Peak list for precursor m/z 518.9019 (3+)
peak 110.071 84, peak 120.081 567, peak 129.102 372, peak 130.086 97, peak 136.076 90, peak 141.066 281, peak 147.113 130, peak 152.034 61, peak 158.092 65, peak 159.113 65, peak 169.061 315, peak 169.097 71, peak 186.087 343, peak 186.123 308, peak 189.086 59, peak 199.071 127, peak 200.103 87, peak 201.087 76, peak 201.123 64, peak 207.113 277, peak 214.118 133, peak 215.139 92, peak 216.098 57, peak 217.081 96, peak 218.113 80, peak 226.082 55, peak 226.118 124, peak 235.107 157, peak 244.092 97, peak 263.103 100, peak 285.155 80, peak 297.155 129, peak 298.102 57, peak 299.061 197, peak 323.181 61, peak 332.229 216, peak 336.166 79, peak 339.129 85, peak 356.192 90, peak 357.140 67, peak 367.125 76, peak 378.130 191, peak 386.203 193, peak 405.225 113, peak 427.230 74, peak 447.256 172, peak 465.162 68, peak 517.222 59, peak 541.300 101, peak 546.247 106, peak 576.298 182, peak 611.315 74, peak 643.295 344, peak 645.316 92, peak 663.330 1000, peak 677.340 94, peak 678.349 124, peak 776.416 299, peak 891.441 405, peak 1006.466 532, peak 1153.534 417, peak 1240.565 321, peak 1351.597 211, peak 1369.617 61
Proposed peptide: ANESFDDISEDGKK
Confidence: 99%
PTMs: none | Theoretical neutral mass: 1553.6845 Da | Share of listed intensity explained: 69% | Backbone bonds with an ion: 11 of 13 | Source protein: Major vault protein (NEMVEDRAFT_v1g190506, A7SJL4) | Protein positions: 341-354 | Taxon: Nematostella vectensis | Residues the ladder does not order: A1-N2, G12-K13
Ions assigned:
120.081,immonium F
129.102,y1-H2O
130.086,y1-NH3
147.113,y1
158.092,a2
169.061,b2-NH3
186.087,b2
186.123,internal GK
189.086,internal ES-CO
199.071,internal ES-H2O
201.123,internal IS
207.113,internal SF-CO
216.098,internal NE-CO
217.081,internal ES
226.082,internal NE-H2O
235.107,internal SF
244.092,internal NE
263.103,internal FD
298.102,b3-NH3
332.229,y3
378.130,internal FDD
447.256,y4
465.162,internal SFDD
576.298,y5
645.316,y6-H2O
663.330,y6
776.416,y7
891.441,y8
1006.466,y9
1153.534,y10
1240.565,y11
1351.597,y12-H2O
1369.617,y12

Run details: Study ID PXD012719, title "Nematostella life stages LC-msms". Organism: Nematostella vectensis. Protein cleavage by trypsin. Measured on Q Exactive. Note that fragments of known charge are reported as if singly charged.